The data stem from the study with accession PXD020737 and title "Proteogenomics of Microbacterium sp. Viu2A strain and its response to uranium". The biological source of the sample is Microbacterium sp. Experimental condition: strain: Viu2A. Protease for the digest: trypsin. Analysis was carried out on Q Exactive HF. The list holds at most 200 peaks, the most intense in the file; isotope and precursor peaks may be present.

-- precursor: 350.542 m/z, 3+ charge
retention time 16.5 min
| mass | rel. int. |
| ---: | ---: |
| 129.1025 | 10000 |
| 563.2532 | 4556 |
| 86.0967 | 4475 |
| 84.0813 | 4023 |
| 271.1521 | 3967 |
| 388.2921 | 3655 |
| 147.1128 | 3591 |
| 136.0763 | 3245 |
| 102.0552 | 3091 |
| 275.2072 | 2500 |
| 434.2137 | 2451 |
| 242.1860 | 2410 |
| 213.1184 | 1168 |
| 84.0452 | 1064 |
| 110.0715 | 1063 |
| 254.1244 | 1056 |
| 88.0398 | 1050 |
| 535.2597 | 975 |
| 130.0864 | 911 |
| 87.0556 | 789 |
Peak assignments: 147.11 = y_1 +K | 275.21 = y_2 +K | 388.29 = y_3 +L | 271.15 = b_2 +NR | 434.21 = b_3 +Y | 563.25 = b_4 +E | 129.10 = y_1-H2O | 130.09 = y_1-NH3 | 254.12 = b_2-NH3 | 87.06 = a_1 | 535.26 = a_4 | 242.19 = internal LK | 84.05 = imm E-H2O | 84.08 = imm K-NH3 | 86.10 = imm L/I | 102.06 = imm E | 136.08 = imm Y
Peptide call: NRYEVLKK
Chance of being right: 99%
Also possible: none in contention
Modifications: none; Theoretical neutral mass: 1048.6029 Da; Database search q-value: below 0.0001; From protein: Probable malate:quinone oxidoreductase (mqo, A0A4Y4B1B1); Position in protein: 128-135; Order taken from the database: N1-R2